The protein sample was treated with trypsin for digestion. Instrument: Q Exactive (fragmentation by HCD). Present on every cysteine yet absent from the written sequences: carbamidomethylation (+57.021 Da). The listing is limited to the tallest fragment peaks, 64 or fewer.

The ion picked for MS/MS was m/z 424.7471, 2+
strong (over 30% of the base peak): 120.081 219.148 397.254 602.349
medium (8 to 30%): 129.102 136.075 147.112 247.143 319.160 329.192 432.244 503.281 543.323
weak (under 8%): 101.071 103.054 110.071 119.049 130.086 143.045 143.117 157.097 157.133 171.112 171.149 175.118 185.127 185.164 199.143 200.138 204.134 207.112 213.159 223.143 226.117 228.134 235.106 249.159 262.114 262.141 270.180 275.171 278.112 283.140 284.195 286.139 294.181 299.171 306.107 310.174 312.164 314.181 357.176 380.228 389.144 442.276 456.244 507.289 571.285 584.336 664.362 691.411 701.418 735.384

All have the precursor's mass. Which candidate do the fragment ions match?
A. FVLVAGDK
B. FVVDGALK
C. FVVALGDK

The peptide is FVVALGDK (C). The b and y ions that match come to 6 for A, 5 for B and 8 for C.

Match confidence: near certain
Marked peaks: {"120.08": "imm(F)", "129.10": "y1-H2O", "130.09": "y1-NH3", "143.12": "internal VA-CO", "147.11": "y1", "157.13": "internal AL-CO", "171.11": "internal VA", "171.15": "internal VV-CO", "185.13": "internal AL", "199.14": "internal VV", "219.15": "a2", "247.14": "b2", "262.14": "y2", "270.18": "internal VVA", "284.20": "internal VAL", "286.14": "internal LGD", "319.16": "y3", "357.18": "internal ALGD", "432.24": "y4", "503.28": "y5", "584.34": "y6-H2O", "602.35": "y6", "701.42": "y7"}